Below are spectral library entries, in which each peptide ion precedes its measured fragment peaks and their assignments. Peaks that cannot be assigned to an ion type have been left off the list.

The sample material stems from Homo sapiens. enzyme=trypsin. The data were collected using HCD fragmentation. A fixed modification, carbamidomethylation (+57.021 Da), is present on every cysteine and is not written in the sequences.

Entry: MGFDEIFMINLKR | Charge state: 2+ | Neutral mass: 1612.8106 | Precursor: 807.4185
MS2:
(120.082, 17) immonium F
(175.120, 18) y1
(189.070, 8) b2
(303.215, 9) y2
(320.126, 4) internal GFD
(336.139, 3) b3
(449.170, 5) internal GFDE
(451.167, 24) b4
(530.346, 37) y4
(580.212, 23) b5
(639.852, 14) y10++
(643.432, 24) y5
(665.299, 10) a6
(675.282, 4) b6-H2O
(693.296, 14) b6
(713.387, 21) y11++
(741.903, 17) y12++
(774.469, 45) y6
(798.404, 15) parent-H2O++
(798.905, 17) parent-NH3++
(840.358, 4) b7
(904.520, 4) y7-NH3
(921.539, 100) y7
(971.402, 5) b8
(1034.627, 34) y8
(1084.489, 3) b9
(1163.674, 15) y9
(1278.703, 12) y10
Assignment confidence: confident

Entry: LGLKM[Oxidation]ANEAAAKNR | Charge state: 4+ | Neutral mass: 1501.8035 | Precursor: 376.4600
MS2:
(143.118, 39) a2
(175.119, 43) y1
(280.169, 35) b5++
(289.162, 18) y2
(315.686, 21) b6++
(407.212, 43) y11+++
(417.256, 42) y3
(463.912, 86) y13+++
(488.293, 76) y4
(514.268, 33) y10-CH4SO++
(546.267, 48) y10++
(559.332, 100) b5
(610.312, 15) y11++
(630.364, 46) b6
Assignment confidence: confident